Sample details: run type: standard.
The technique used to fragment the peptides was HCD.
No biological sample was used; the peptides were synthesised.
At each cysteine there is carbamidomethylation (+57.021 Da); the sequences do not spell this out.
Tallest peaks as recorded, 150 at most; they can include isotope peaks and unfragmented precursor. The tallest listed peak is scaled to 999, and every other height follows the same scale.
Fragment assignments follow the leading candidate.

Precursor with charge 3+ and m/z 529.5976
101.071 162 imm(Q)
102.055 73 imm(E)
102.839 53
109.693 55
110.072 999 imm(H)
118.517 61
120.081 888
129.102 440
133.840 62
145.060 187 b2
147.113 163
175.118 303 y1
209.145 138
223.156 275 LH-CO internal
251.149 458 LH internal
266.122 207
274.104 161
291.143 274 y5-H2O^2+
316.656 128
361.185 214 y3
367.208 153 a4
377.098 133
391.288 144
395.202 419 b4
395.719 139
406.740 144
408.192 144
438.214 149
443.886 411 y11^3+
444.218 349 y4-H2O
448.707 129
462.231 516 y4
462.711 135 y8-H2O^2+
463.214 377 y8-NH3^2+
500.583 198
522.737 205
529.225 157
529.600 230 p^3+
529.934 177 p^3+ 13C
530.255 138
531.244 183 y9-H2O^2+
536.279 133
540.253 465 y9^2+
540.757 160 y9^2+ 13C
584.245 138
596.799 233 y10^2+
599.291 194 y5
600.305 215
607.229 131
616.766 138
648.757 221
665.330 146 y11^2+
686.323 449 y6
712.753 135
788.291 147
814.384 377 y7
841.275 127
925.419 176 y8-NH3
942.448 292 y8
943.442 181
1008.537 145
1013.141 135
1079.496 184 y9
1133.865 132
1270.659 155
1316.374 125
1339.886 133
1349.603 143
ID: SGLHIHQQSHTGER
Probability: 99%
Formula: C65H103N25O22; Mass error: +0.0 ppm; Order not shown by the fragments: S1-G2, G12-E13